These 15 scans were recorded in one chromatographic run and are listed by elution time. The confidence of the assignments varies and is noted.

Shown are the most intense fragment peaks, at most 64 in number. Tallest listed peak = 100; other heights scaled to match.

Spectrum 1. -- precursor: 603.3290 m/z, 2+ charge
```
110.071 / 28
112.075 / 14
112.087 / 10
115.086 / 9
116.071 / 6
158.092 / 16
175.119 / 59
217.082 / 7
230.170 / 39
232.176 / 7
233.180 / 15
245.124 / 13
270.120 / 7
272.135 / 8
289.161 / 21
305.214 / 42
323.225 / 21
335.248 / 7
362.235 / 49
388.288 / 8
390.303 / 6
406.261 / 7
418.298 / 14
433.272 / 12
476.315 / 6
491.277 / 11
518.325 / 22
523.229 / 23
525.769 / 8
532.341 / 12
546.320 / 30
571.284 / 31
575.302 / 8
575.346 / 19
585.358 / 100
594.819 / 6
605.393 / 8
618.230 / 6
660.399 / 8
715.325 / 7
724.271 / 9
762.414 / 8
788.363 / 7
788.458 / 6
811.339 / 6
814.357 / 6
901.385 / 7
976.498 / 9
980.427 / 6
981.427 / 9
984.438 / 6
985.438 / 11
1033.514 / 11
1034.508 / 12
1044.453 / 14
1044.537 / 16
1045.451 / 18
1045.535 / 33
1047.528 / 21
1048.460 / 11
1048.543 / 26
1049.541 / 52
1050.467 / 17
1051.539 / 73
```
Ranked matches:
1. (+304.21)-LNQQENR, strong
Annotation:
112.087 → imm. R-NH3
158.092 → y1-NH3
175.119 → y1
272.135 → y2-NH3
289.161 → y2
305.214 → intact tag
390.303 → a1
418.298 → b1
532.341 → b2
594.819 → precursor-NH3²⁺
660.399 → b3
788.363 → y6
788.458 → b4

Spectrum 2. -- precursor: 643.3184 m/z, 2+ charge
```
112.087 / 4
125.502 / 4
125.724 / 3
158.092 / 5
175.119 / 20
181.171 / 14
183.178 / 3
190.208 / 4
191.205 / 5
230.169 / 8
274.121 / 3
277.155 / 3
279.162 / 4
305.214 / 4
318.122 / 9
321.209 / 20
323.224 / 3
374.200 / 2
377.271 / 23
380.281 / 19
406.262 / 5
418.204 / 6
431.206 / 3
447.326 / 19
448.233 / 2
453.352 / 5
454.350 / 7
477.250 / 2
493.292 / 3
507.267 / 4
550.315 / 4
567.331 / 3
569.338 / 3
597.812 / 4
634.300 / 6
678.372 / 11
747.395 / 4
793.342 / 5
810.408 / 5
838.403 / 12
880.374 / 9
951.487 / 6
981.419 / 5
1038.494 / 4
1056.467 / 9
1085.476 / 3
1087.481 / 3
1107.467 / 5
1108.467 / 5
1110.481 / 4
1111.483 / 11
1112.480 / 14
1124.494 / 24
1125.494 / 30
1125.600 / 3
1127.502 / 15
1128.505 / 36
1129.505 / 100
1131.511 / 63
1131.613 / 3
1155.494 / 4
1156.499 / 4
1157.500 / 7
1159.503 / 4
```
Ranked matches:
1. (+304.21)-TSGQC(+57.02)LC(+57.02)R, strong
Annotation:
112.087 → imm. R-NH3
158.092 → y1-NH3
175.119 → y1
305.214 → intact tag
318.122 → y2-NH3
406.262 → b1
431.206 → y3-NH3
448.233 → y3
493.292 → b2
550.315 → b3
678.372 → b4
793.342 → y6
810.408 → a5
838.403 → b5
880.374 → y7
951.487 → b6

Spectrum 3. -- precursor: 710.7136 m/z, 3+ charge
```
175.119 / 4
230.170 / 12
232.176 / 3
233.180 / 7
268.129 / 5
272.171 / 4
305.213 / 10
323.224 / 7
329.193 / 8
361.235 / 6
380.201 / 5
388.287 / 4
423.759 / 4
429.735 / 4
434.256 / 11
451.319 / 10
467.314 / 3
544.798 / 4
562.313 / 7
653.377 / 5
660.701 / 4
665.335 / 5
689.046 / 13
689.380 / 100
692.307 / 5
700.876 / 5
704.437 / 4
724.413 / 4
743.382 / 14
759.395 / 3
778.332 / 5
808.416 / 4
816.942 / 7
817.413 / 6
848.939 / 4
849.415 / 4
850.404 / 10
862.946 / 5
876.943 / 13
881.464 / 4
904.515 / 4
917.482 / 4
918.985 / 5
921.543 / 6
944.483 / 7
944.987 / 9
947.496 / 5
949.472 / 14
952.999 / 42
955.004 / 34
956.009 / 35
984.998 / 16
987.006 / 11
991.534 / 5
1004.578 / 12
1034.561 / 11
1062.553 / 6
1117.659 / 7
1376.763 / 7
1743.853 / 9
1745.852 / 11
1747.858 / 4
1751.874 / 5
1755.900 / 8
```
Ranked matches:
1. (+304.21)-EQQC(+57.02)VIM(+15.99)AENRK(+304.21), strong
Annotation:
305.213 → intact tag
361.235 → y3²⁺
434.256 → b1
451.319 → y1
562.313 → b2
689.380 → precursor-CH4SO³⁺
704.437 → y3-NH3
816.942 → y11-CH4SO²⁺
848.939 → y11²⁺
850.404 → b4
904.515 → y5-NH3
921.543 → y5
949.472 → b5
1004.578 → y6-CH4SO
1034.561 → a6
1062.553 → b6
1117.659 → y7-CH4SO
1376.763 → y9-CH4SO

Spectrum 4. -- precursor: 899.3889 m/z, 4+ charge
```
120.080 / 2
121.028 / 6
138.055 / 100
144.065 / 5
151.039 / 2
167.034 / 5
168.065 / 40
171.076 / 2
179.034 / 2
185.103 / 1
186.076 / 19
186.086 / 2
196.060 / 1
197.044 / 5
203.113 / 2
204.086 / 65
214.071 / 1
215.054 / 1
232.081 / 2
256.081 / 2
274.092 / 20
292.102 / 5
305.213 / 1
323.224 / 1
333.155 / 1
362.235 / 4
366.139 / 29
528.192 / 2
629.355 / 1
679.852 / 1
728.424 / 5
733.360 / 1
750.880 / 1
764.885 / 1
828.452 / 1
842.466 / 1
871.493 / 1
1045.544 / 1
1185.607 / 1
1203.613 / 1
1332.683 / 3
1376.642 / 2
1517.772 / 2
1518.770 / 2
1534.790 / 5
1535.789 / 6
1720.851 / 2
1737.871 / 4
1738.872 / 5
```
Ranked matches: not identified

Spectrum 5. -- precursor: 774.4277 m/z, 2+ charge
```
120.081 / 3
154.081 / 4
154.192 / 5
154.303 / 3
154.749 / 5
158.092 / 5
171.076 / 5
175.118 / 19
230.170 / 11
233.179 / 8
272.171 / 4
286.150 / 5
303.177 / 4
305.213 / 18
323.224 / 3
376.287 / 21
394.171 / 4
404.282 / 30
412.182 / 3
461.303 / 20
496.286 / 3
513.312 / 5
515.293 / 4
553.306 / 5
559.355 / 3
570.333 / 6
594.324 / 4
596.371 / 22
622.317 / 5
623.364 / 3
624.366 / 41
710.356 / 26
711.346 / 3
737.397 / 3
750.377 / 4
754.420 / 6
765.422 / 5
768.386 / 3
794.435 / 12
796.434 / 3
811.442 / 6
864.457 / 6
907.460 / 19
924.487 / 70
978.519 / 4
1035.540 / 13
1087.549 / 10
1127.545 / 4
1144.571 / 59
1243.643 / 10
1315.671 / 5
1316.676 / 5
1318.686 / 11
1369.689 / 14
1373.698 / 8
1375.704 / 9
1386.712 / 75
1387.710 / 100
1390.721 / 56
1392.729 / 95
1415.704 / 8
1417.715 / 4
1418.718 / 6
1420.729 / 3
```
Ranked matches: none found

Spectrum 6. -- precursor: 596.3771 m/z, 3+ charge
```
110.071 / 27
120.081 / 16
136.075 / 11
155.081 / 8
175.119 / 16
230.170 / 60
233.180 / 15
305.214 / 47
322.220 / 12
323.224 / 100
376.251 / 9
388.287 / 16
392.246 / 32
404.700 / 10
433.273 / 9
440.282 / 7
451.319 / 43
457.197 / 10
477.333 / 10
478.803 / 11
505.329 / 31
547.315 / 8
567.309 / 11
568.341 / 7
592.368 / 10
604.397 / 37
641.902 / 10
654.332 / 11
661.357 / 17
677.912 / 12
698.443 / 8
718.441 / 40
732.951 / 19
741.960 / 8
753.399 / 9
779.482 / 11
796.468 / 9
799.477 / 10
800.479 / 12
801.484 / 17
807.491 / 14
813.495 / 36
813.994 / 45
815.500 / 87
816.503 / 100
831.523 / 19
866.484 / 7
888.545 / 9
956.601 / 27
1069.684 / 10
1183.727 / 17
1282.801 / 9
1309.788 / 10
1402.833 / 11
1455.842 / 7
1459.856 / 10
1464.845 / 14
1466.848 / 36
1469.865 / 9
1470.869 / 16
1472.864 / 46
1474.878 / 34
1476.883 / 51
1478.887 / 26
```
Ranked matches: unidentified

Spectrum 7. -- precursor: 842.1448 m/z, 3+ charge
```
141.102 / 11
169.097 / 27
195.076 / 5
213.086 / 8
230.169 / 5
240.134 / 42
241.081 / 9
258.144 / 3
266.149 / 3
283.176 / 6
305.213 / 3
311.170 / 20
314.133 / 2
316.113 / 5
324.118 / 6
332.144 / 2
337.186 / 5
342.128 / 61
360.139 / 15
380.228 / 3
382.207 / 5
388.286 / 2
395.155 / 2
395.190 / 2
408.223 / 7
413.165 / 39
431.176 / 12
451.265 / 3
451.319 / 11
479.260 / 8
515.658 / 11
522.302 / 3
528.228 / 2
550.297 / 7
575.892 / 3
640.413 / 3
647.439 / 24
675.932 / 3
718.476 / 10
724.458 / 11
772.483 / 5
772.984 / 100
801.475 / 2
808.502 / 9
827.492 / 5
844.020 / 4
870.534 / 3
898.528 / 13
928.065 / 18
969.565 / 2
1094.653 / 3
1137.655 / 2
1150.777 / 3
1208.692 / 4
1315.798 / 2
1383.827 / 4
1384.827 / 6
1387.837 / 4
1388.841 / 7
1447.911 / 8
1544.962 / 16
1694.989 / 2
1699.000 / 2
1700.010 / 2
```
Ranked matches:
1. (+42.01)-SETAPAAPAAAPPAEK(+304.21)APVK(+304.21), very strong
Annotation:
141.102 → internal AP-CO
169.097 → internal AP
240.134 → internal APA
241.081 → b2-H2O
266.149 → internal APP
305.213 → intact tag
311.170 → internal APAA
332.144 → a3
337.186 → internal PAAP
342.128 → b3-H2O
360.139 → b3
395.190 → internal PPAE
408.223 → internal PAAPA
413.165 → b4-H2O
431.176 → b4
451.319 → y1
479.260 → internal PAAPAA
528.228 → b5
575.892 → y5²⁺
640.413 → y6²⁺
647.439 → y3
675.932 → y7²⁺
718.476 → y4
724.458 → y8²⁺
772.984 → y9²⁺
801.475 → internal PAEK(+304.21)A
808.502 → y10²⁺
827.492 → internal PPAEK(+304.21)
844.020 → y11²⁺
870.534 → y12-H2O²⁺
898.528 → internal PPAEK(+304.21)A
928.065 → y13²⁺
1150.777 → y5
1447.911 → y8
1544.962 → y9

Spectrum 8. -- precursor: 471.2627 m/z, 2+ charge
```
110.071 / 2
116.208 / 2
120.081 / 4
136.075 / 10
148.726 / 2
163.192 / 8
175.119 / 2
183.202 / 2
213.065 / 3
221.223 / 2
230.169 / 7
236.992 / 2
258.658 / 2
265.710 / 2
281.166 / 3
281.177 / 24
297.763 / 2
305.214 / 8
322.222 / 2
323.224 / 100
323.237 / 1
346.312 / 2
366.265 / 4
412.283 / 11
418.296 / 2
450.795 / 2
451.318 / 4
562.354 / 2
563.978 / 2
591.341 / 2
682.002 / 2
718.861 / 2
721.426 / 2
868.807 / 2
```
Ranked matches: not identified

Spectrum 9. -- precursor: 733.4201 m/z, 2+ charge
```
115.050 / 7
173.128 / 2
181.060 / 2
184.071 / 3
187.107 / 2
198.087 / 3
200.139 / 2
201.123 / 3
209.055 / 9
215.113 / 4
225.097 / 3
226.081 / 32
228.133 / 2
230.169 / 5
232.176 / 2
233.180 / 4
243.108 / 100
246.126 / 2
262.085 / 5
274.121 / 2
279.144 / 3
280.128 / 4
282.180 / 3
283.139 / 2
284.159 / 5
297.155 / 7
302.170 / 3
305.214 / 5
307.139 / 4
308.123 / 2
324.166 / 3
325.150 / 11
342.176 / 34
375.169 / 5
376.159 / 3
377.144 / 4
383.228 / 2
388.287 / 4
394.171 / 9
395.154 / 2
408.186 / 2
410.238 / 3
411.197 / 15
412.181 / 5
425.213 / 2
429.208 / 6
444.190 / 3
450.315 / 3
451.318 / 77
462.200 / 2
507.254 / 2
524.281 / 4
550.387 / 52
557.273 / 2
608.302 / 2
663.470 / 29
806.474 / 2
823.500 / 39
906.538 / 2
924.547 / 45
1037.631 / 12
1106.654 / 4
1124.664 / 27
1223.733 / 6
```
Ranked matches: unidentified

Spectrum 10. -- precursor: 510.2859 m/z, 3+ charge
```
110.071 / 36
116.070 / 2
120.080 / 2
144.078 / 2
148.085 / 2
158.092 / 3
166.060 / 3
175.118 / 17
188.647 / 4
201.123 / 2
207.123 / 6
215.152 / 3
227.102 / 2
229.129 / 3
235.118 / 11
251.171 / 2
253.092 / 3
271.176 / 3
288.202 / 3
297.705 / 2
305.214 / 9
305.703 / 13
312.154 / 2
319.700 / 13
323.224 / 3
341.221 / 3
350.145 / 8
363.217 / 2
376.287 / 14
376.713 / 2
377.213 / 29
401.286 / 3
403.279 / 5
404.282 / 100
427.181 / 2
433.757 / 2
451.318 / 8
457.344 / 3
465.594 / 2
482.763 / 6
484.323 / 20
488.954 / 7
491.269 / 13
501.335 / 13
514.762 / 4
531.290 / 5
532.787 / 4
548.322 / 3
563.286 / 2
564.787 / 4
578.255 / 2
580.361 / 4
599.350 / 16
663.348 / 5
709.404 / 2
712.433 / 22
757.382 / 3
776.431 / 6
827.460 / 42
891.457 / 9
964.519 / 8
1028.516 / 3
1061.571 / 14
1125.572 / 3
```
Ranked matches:
1. (+304.21)-VPHDLDM(+15.99)LLR, very strong
Annotation:
110.071 → imm. H
158.092 → y1-NH3
175.118 → y1
207.123 → internal PH-CO
235.118 → internal PH
253.092 → internal HD
271.176 → y2-NH3
288.202 → y2
305.214 → intact tag
319.700 → b3²⁺
350.145 → internal PHD
376.287 → a1
377.213 → b4²⁺
401.286 → y3
404.282 → b1
433.757 → b5²⁺
482.763 → y8-CH4SO²⁺
484.323 → y4-CH4SO
488.954 → precursor-CH4SO³⁺
491.269 → b6²⁺
501.335 → b2
514.762 → y8²⁺
531.290 → y4-NH3
548.322 → y4
563.286 → y9²⁺
564.787 → b7²⁺
578.255 → internal PHDLD
599.350 → y5-CH4SO
663.348 → y5
712.433 → y6-CH4SO
776.431 → y6
827.460 → y7-CH4SO
891.457 → y7
964.519 → y8-CH4SO
1028.516 → y8
1061.571 → y9-CH4SO
1125.572 → y9

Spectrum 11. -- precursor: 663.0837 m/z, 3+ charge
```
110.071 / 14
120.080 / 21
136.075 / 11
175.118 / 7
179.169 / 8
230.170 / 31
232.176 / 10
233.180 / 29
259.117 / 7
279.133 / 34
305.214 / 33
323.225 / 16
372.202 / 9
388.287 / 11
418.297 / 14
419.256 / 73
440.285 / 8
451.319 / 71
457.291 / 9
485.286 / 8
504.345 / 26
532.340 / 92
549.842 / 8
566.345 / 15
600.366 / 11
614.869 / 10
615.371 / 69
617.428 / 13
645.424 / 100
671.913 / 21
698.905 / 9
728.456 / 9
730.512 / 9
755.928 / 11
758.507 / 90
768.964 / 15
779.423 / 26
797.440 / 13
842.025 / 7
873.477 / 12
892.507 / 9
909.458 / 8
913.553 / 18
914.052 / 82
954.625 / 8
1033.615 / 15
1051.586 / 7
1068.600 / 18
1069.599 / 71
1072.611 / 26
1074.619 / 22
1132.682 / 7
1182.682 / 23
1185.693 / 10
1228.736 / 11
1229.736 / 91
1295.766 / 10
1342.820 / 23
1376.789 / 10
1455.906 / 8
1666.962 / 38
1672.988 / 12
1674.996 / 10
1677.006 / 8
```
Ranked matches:
1. (+304.21)-LNRNRISAIPPK(+304.21), weak
Annotation:
305.214 → intact tag
418.297 → b1
451.319 → y1
504.345 → a2
532.340 → b2
615.371 → b8²⁺
645.424 → y3
671.913 → b9²⁺
728.456 → y10²⁺
758.507 → y4
768.964 → b11²⁺
1229.736 → b8
1342.820 → b9
1455.906 → y10

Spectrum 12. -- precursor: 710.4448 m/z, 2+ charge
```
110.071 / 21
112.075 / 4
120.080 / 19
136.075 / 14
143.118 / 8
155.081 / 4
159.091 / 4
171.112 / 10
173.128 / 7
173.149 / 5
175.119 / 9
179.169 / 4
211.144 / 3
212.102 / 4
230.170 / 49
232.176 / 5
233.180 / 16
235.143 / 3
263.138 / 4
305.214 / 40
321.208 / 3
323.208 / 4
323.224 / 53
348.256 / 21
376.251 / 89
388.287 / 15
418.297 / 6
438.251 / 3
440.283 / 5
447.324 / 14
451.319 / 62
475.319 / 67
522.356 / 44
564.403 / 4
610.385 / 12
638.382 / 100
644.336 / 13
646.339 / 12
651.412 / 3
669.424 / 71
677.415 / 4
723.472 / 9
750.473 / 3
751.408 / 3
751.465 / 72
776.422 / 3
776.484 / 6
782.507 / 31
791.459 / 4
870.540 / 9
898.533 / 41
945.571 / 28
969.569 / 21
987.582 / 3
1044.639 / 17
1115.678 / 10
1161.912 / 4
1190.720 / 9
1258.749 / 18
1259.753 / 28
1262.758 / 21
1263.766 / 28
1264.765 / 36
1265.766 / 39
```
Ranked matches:
1. (+304.21)-AVYIFAK(+304.21), very strong
Annotation:
120.080 → imm. F
136.075 → imm. Y
235.143 → internal VY-CO
263.138 → internal VY
305.214 → intact tag
348.256 → a1
376.251 → b1
447.324 → a2
451.319 → y1
475.319 → b2
522.356 → y2
610.385 → a3
638.382 → b3
651.412 → y3-H2O
669.424 → y3
723.472 → a4
751.465 → b4
782.507 → y4
870.540 → a5
898.533 → b5
945.571 → y5
969.569 → b6
1044.639 → y6

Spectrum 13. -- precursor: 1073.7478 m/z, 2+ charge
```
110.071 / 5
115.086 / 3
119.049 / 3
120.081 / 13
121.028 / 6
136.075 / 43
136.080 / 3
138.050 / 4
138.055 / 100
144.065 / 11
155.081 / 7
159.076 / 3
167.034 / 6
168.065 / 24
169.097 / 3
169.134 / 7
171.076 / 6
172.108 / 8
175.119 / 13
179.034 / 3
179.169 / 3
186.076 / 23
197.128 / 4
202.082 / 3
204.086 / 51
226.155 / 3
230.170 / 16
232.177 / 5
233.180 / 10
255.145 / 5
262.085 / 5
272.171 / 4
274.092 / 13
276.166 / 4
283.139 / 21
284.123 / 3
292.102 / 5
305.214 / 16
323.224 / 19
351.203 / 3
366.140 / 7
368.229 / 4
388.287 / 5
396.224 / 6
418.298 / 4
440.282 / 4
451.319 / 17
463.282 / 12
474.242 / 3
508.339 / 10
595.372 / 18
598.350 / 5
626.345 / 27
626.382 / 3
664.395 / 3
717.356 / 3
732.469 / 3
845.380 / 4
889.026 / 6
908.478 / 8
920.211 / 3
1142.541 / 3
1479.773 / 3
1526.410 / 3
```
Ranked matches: unknown

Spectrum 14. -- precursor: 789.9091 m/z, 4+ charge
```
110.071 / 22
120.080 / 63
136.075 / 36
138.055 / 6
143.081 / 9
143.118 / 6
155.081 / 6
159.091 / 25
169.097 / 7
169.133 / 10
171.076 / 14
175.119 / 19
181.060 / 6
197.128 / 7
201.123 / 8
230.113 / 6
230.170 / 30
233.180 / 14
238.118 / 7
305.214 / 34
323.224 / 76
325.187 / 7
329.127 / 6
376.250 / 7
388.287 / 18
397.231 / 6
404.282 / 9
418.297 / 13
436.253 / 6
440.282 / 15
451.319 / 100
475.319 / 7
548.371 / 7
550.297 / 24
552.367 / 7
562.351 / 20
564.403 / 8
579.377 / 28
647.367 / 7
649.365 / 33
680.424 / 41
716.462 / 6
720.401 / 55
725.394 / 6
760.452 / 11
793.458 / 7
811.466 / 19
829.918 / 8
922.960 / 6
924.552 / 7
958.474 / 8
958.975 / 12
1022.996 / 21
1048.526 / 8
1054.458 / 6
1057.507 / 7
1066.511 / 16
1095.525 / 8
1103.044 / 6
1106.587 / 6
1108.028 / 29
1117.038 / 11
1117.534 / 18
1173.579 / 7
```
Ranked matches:
1. (+304.21)-MNVAPAC(+57.02)LPERDWAESTLMTQK(+304.21), very strong
Annotation:
159.091 → imm. W
169.097 → internal AP
230.113 → internal TQ
305.214 → intact tag
329.127 → internal PAC(+57.02)
397.231 → y4-H2O²⁺
436.253 → b1
451.319 → y1
550.297 → b2
562.351 → y2-NH3
579.377 → y2
649.365 → b3
680.424 → y3
720.401 → b4
793.458 → y4-H2O
811.466 → y4
829.918 → b12²⁺
922.960 → b13²⁺
924.552 → y5
958.474 → b14²⁺
958.975 → b14²⁺ isotope
1022.996 → b15²⁺
1048.526 → b7
1057.507 → b16-H2O²⁺
1066.511 → b16²⁺
1108.028 → b17-H2O²⁺
1117.038 → b17²⁺
1117.534 → b17²⁺ isotope
1173.579 → b18²⁺

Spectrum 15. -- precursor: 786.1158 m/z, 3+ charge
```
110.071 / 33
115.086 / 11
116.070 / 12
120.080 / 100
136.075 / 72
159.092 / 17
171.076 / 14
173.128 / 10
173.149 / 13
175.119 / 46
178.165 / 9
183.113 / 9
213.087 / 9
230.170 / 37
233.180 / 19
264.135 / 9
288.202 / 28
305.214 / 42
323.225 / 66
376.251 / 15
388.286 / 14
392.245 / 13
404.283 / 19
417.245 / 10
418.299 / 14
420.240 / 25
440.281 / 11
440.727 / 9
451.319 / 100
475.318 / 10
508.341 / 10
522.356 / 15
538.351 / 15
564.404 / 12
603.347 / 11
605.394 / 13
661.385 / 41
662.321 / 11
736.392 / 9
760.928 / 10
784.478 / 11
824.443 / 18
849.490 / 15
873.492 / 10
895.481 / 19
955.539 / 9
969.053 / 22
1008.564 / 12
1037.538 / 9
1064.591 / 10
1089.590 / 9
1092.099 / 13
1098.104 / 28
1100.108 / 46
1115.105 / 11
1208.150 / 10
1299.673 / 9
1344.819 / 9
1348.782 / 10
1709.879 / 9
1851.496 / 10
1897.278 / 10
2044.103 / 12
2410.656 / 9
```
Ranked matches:
1. (+304.21)-DLQYALQEK(+304.21)IEELR, very strong
Annotation:
136.075 → imm. Y
175.119 → y1
288.202 → y2
305.214 → intact tag
392.245 → a1
417.245 → y3
420.240 → b1
661.385 → b3
824.443 → b4
849.490 → b9²⁺
895.481 → b5
969.053 → y13²⁺
1008.564 → b6
1348.782 → y8

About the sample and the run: Origin (species): Homo sapiens. Protease for the digest: trypsin. MS/MS on Orbitrap Exploris 480, fragmentation by HCD.